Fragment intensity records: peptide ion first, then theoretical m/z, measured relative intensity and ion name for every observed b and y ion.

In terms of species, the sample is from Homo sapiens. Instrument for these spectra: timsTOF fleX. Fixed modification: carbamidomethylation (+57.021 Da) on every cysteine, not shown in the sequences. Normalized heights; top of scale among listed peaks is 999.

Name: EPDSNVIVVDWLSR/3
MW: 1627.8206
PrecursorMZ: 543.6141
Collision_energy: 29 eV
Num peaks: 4
854.425 999 b8
874.478 434 y7
987.562 977 y8
1068.521 847 b10

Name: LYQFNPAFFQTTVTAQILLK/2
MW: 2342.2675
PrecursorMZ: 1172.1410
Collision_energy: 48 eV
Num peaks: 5
981.483 577 b8
986.624 733 y9
1087.672 488 y10
1128.551 999 b9
1215.731 599 y11

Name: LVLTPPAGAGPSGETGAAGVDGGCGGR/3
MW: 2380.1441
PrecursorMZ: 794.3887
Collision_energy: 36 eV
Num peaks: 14
563.235 217 y6
632.273 377 y14++
704.299 171 y16++
820.493 257 b9
834.352 200 y9
877.514 57 b10
905.389 63 y10
929.411 388 y22++
976.427 314 y11
977.937 999 y23++
1028.461 263 y24++
1033.448 331 y12
1134.496 217 y13
1134.537 154 y26++

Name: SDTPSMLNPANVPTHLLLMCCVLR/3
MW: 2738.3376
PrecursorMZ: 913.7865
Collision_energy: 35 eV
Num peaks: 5
846.366 746 b8
947.497 999 y16++
1061.060 386 y18++
1097.029 559 b20++
1126.580 400 y19++

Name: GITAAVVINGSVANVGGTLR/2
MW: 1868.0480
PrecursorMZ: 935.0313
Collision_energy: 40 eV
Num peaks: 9
787.442 253 y8
886.510 316 y9
896.520 316 b10
973.543 177 y10
983.552 392 b11
1030.564 544 y11
1082.620 443 b12
1144.607 329 y12
1257.691 999 y13

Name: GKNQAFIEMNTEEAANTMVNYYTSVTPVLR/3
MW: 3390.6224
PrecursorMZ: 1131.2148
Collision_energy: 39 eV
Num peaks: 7
872.520 156 y8
879.448 702 y15++
925.423 562 b17++
990.943 999 b18++
1015.007 359 y18++
1035.583 796 y9
1040.477 578 b19++

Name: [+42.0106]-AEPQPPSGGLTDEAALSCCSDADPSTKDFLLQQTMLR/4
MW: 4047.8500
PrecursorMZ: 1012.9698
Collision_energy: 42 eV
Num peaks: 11
863.389 872 b9
889.492 324 y7
896.967 844 y15++
932.485 676 y16++
976.473 732 b10
989.999 999 y17++
1002.576 352 y8
1033.515 422 y18++
1113.530 732 y19++
1237.061 324 y21++
1264.672 886 y10

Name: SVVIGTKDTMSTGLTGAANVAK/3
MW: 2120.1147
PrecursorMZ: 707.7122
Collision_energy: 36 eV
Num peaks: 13
844.489 395 y9
861.938 506 y18++
901.499 592 b9
901.510 555 y10
918.480 617 y19++
952.493 579 b20++
968.014 999 y20++
1002.558 345 y11
1017.549 271 y21++
1032.539 579 b10
1089.590 654 y12
1119.571 715 b11
1220.630 493 y13